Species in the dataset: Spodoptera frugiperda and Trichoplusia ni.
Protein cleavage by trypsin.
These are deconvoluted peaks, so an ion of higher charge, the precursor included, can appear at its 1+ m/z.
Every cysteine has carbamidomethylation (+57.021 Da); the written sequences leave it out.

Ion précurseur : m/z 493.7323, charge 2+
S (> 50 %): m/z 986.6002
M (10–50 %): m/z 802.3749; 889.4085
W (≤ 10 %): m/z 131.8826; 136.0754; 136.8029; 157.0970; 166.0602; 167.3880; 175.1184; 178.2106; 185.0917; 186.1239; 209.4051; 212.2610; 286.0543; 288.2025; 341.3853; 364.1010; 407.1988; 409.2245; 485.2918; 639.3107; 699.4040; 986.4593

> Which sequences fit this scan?
PSYTEAYR - confident, 99%

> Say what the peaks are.
136.0754 -> Y immonium; 157.0970 -> a2; 175.1184 -> y1; 185.0917 -> b2; 409.2245 -> y3; 639.3107 -> y5; 802.3749 -> y6; 889.4085 -> y7; 986.4593 -> prec

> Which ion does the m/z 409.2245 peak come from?
m/z 409.2245 is labelled y3, which refers to the last 3 residues (AYR), charge 1+.

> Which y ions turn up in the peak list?
y1, y3, y5, y6 and y7.